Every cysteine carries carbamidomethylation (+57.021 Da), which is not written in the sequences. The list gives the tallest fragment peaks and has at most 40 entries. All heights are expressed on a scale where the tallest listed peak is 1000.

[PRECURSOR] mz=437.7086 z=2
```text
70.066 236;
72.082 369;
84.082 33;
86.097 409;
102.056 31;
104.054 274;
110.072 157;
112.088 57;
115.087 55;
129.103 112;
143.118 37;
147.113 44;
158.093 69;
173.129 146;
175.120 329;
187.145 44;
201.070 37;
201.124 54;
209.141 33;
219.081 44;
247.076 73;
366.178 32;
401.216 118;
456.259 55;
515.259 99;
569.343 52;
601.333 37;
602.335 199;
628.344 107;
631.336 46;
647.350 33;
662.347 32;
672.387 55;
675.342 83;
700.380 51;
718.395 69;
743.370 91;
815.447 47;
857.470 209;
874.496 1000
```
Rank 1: MDINPER
Match confidence: 0.99
Modifications: none
Formula: C35H59N11O13S
Theoretical neutral mass: 873.4015 Da
Precursor mass error: +1.4 ppm
Explained intensity: 38%
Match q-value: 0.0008
Protein's organism: Streptomyces rimosus
Precursor neutral mass: 873.403 Da
Order taken from the database: P5-E6
Peaks accounted for:
70.066	immonium P
86.097	immonium L/I
102.056	immonium E
104.054	immonium M
112.088	immonium R-NH3
158.093	y_1-NH3
175.120	y_1
219.081	a_2
247.076	b_2
401.216	y_3
515.259	y_4
628.344	y_5
743.370	y_6

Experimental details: The sample was sourced from Streptomyces rimosus subsp. rimosus. Conditions of this sample: material: cells. The digesting enzyme was trypsin. The data come from Q Exactive HF. Multiply charged fragments may be listed at their singly charged m/z, since the data were charge-deconvoluted.